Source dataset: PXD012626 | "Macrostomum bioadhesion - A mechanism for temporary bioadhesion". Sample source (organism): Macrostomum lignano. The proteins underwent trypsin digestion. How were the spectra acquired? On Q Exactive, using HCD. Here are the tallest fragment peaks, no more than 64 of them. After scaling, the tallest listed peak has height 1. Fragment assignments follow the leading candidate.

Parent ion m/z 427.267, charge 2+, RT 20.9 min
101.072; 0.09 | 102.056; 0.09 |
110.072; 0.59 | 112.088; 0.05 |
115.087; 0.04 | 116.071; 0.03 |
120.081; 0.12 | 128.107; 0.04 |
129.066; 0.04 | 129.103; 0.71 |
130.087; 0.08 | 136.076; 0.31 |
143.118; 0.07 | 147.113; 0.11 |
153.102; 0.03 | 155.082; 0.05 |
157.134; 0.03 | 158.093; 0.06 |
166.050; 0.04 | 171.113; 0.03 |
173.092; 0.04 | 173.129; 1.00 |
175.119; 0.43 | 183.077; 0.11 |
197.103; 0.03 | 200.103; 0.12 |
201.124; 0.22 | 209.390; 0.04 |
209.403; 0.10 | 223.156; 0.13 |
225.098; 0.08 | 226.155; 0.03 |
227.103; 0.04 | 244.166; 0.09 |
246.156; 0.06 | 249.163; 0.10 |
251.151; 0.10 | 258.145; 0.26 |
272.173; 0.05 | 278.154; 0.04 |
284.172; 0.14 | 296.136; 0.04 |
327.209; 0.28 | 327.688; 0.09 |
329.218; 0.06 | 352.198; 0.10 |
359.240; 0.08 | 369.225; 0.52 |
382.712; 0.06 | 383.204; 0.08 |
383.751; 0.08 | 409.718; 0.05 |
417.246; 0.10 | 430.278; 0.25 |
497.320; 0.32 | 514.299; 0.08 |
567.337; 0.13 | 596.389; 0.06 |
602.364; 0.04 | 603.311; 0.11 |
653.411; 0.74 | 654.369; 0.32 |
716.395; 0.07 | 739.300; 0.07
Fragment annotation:
mz,ion
175.119,y1
272.173,y2
369.225,y3
497.320,y4
249.163,y4 2+
596.389,y5
653.411,y6
327.209,y6 2+
383.751,y7 2+
201.124,b2
258.145,b3
158.093,y1-NH3
352.198,y3-NH3
173.129,a2
143.118,int. IG-CO
171.113,int. IG
226.155,int. KP
112.088,R-NH3 immonium
Interpretation: SIGVKPPR
ID confidence: 0.99
Alternative assignments: -
Modified residues: none
Theoretical neutral mass: 852.5181 Da
Explained intensity: 46%
Observed mass: 852.519 Da